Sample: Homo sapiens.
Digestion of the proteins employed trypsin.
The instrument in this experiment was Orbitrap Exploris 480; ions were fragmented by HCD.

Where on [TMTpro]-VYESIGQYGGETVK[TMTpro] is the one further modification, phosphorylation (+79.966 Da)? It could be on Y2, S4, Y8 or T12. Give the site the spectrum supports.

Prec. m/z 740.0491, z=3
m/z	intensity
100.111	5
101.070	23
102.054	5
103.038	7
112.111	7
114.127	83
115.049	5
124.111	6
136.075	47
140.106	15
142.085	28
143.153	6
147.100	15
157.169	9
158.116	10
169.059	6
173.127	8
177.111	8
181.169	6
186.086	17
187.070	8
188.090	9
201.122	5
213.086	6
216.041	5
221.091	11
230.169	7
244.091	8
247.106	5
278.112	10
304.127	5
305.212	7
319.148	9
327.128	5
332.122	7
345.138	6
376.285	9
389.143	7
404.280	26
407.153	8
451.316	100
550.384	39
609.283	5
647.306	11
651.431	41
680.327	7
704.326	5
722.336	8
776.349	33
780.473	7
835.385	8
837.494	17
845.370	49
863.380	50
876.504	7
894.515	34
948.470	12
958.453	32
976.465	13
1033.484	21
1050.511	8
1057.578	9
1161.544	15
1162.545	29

The observation of b2 at 647.306 and b3 at 776.349 is consistent with Y2 and inconsistent with S4. The modification must be on Y2, not on Y8, to fit b3 at 776.349, b4 at 863.380 and b6 at 1033.484. The ions y3 at 651.431, b4 at 863.380 and y6 at 894.515 fit Y2 and not T12. The residue carrying it is Y2: [TMTpro]-VY[Phospho]ESIGQYGGETVK[TMTpro].

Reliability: 99%
Explained peaks: 451.316 is y1, 863.380 is b4, 845.370 is b4-H2O, 136.075 is imm Y, 651.431 is y3, 550.384 is y2, 894.515 is y6, 776.349 is b3, 958.453 is b5-H2O, 404.280 is b1, 101.070 is imm Q, 1033.484 is b6, 186.086 is int. GQ, 837.494 is y5, 1161.544 is b7, 976.465 is b5, 948.470 is a5, 647.306 is b2, 221.091 is int. YG, 278.112 is int. YGG, 1057.578 is y7, 376.285 is a1, 187.070 is int. GE, 244.091 is int. GGE, 407.153 is int. YGGE, 835.385 is a4, 173.127 is int. SI-CO, 305.212 is intact tag, 780.473 is y4, 876.504 is y6-H2O, 169.059 is int. GE-H2O, 345.138 is int. GGET, 102.054 is imm E, 216.041 is imm Y(ph), 115.049 is int. GG, 201.122 is int. SI